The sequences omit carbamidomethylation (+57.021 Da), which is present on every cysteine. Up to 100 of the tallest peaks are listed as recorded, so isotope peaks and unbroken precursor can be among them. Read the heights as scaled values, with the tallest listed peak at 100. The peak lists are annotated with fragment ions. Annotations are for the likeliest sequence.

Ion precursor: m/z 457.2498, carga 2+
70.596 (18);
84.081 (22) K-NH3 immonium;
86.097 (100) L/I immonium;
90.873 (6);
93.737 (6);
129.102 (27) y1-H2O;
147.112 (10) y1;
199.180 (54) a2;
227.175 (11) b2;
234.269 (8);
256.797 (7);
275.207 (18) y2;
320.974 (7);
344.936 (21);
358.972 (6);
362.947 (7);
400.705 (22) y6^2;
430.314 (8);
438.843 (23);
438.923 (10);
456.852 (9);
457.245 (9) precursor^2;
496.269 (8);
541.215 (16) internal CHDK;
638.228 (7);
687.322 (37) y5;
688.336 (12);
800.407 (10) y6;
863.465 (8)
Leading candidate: ILCHDKK
P(correct): 85%
Also possible: other (15%)
Theoretical neutral mass: 912.4851 Da; Precursor error: -0.1 ppm; Share of listed intensity explained: 66%; Backbone bonds with an ion: 4 of 6; Source protein: Outer membrane protein assembly factor BamB, contains PQQ-like beta-propeller repeat (SAMN05444388_10182, A0A1M6RVF6); Species: Flavobacterium johnsoniae

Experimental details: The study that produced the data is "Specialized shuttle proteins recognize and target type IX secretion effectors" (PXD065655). The sample analysed here came from Flavobacterium johnsoniae. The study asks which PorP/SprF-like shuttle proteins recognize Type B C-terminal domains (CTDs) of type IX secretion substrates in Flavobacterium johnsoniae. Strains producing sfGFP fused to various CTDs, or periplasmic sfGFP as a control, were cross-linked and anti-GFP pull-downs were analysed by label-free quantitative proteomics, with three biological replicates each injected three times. Recorded for this sample: strain: CJ1827 (streptomycin-resistant derivative of ATCC 17061); material: cell lysate; medium: Casitone Yeast Extract (CYE); extract: anti-GFP co-immunoprecipitation after DSSO cross-linking. Digestion enzyme: trypsin. These spectra were measured on Q Exactive Plus. Processing: isotope clusters collapsed and converted to charge 1; other peaks left as measured.